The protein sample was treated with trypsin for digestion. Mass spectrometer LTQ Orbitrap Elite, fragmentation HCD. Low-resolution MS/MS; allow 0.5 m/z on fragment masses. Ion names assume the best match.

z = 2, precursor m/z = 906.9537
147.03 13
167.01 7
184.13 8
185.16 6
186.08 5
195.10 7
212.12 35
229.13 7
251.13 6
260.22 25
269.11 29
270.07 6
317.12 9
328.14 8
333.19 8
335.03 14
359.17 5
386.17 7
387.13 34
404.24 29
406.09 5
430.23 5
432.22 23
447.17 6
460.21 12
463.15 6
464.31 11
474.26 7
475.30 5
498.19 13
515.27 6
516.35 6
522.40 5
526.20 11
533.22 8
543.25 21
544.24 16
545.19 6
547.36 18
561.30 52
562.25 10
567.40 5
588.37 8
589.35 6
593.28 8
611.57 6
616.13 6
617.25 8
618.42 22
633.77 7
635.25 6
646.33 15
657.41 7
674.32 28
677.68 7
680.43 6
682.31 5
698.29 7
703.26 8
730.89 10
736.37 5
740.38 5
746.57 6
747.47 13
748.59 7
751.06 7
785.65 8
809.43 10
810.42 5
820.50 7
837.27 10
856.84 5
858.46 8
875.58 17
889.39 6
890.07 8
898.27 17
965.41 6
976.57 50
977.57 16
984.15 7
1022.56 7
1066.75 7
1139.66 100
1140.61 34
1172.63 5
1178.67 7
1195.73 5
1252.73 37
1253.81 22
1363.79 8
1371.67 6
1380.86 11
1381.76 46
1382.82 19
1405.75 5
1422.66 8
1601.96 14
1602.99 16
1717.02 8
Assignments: y1 +K 147.03, y2 +L 260.22, y4 +SI 460.21, y5 +S 547.36, y6 +A 618.42, y7 +E 747.47, y8 +Q 875.58, y9 +T 976.57, y10 +Y 1139.66, y11 +I 1252.73, y12 +E 1381.76, y14 +GY 1601.96, b2 +PN 212.12, b3 +G 269.11, b4 +Y 432.22, b5 +E 561.30, b6 +I 674.32, b7 +Y 837.27, y12-18 1363.79, b2-17 195.10, b3-18 251.13, b5-18 543.25, b6-17 657.41, b7-17 820.50, b10-17 1178.67, b13-18 1422.66, a2 184.13, a4 404.24, a5 533.22, a6 646.33, a7 809.43, parent-18(2+) 898.27, b5 13C 562.25, y7 13C 748.59, y9 13C 977.57, y10 13C 1140.61, y11 13C 1253.81, y12 13C 1382.82, y14 13C 1602.99
Proposed peptides:
- PNGYEIYTQEASSILK, high
Elemental formula: C81H125N19O28
Monoisotopic mass: 1811.8941 Da
Mass error: -0.7 ppm
Intensity explained: 64%
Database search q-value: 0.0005
From protein: Kelch repeat-containing protein (Ccel_1097, B8HZV6)
Location: 432-447
Neutral mass: 1811.893 Da
Termini: one end was not made by the enzyme